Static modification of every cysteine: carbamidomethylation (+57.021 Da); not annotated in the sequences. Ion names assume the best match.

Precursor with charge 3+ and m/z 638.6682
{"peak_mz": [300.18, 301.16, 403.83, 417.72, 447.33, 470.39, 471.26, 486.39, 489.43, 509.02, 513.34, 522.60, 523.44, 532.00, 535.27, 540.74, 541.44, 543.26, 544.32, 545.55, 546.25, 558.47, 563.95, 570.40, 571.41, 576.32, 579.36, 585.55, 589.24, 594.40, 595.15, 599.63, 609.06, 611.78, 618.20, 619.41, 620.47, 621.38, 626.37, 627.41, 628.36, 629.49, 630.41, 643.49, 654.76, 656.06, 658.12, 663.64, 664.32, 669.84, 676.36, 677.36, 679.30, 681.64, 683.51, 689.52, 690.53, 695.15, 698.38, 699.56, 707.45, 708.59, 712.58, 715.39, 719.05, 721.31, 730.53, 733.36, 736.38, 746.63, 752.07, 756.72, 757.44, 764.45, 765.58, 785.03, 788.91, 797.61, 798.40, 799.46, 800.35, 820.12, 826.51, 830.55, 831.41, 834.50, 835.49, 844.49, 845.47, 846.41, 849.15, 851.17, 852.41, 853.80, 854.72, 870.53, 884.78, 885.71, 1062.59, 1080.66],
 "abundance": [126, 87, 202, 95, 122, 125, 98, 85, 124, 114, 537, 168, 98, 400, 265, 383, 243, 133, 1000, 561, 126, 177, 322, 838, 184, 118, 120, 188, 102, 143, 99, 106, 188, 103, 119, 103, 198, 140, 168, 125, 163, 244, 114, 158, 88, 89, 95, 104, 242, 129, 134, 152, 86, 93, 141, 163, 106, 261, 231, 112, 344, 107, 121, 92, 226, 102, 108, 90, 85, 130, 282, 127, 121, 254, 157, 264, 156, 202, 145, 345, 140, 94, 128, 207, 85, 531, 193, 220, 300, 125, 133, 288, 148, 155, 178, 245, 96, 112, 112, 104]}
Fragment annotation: 535.27 = y_5; 698.38 = y_6; 799.46 = y_7; 870.53 = y_8; 1080.66 = y_10; 540.74 = y_10 2+; 820.12 = y_15 2+; 664.32 = b_5; 721.31 = b_6; 834.50 = b_7; 558.47 = b_10 2+; 609.06 = b_11 2+; 532.00 = y_10-H2O 2+; 699.56 = y_6 M+1; 800.35 = y_7 M+1; 835.49 = b_7 M+1
Peptide candidates:
- FKDICGLPLATYFSGPK (99%)
Mods: only the fixed ones
Explained intensity: 20%
Observed mass: 1912.983 Da
Residues the ladder does not order: F1-K2, D3-C5, P8-L9, F13-K17

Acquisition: The sample was taken from Cutibacterium granulosum DSM 20700. The protease used was trypsin. Spectra were acquired by CID fragmentation; the instrument was Orbitrap Fusion Lumos. Expect fragment mass errors of up to 0.5 m/z.